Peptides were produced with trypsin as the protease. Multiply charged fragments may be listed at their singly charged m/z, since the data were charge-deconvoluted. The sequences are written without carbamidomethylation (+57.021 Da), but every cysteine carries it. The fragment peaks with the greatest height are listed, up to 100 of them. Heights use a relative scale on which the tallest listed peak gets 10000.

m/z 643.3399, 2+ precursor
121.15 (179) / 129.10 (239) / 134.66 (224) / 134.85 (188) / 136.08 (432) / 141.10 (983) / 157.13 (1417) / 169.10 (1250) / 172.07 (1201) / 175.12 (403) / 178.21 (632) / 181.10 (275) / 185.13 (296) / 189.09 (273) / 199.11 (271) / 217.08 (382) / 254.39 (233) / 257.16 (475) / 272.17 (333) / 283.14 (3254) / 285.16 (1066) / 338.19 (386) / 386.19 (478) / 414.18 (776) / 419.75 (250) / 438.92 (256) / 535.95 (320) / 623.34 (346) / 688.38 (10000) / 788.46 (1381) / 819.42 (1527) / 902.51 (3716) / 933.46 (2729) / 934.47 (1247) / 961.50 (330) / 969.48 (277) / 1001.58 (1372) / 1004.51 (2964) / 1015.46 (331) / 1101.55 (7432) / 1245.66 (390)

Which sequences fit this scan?
AIPANMPFTAPR
Match confidence: confident, 99%

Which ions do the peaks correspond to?
688.38: y6
1101.55: y10
283.14: int PAN
1004.51: y9
933.46: y8
819.42: y7
157.13: a2
169.10: int PA
141.10: int PA-CO
414.18: int PANM
175.12: y1
272.17: y2
185.13: b2